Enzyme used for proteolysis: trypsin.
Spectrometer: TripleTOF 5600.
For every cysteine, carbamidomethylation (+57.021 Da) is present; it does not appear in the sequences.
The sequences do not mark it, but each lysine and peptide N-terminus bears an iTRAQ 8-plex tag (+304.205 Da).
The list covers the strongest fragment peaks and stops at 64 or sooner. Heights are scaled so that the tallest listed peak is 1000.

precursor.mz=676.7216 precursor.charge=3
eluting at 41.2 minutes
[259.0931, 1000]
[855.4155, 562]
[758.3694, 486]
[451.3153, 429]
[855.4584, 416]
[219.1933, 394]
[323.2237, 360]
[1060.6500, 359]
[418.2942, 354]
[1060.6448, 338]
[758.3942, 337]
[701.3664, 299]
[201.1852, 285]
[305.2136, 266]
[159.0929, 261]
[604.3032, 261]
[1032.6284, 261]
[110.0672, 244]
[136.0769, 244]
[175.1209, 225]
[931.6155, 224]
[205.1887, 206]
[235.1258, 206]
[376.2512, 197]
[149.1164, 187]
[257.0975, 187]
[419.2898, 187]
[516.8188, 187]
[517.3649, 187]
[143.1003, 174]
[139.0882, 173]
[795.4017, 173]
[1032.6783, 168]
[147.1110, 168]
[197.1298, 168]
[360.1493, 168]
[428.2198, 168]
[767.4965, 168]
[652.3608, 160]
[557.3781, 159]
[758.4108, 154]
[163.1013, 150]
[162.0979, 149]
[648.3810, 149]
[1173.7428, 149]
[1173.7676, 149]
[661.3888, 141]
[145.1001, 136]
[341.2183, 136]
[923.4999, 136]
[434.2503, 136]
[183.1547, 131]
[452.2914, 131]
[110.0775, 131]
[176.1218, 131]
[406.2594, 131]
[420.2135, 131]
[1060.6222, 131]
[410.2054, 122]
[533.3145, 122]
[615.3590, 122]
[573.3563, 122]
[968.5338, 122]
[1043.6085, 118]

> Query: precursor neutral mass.
2027.143 Da, i.e. (m/z − 1.00728) × 3.

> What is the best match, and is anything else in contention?
LRPLFELPGPSAAAER
Match confidence: 99%

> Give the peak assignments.
175.1209: y1; 305.2136: cleaved tag; 410.2054: internal-PGPSA; 418.2942: b1; 428.2198: y9^2+; 557.3781: b2-17; 604.3032: y6; 701.3664: y7; 758.3694: y8; 767.4965: b4-17; 855.4155: y9; 931.6155: b5; 968.5338: y10; 1043.6085: b6-17; 1060.6448: b6; 1173.7428: b7

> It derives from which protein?
CBM21 domain-containing protein (PPP1R3G, A0ABI8A9C2), residues 187 to 202.

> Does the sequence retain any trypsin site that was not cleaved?
Missed cleavages: none.

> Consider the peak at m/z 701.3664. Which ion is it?
The annotation at m/z 701.3664 is y7, which stands for the last 7 residues (PSAAAER), charge 1+.